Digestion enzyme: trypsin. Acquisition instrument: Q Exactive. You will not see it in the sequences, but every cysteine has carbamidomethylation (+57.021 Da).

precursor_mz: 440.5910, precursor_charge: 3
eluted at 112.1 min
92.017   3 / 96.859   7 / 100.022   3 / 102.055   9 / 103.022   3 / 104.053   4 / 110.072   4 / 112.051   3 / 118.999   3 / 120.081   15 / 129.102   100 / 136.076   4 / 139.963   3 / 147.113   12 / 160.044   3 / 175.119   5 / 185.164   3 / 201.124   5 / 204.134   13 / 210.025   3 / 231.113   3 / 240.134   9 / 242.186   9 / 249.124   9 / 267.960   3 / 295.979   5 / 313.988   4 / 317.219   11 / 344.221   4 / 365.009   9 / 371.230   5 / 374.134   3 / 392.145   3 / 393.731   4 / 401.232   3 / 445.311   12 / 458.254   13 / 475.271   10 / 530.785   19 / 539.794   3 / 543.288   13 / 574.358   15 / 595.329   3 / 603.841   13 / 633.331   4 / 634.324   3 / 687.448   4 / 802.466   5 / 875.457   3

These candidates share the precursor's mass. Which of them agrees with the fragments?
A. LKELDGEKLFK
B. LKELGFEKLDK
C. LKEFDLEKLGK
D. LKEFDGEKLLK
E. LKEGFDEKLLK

Option C, LKEFDLEKLGK.

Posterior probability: 99%
What each peak is: Imm-E = 102.055 | Imm-F = 120.081 | y1-H2O = 129.102 | y1 = 147.113 | y2 = 204.134 | b2 = 242.186 | y3 = 317.219 | y6++ = 344.221 | b3 = 371.230 | int(EFD-H2O) = 374.134 | int(EFD) = 392.145 | y4 = 445.311 | y8++ = 475.271 | y9-H2O++ = 530.785 | y9++ = 539.794 | y5 = 574.358 | y10-NH3++ = 595.329 | y10++ = 603.841 | b5 = 633.331 | y6 = 687.448 | y7 = 802.466 | b7 = 875.457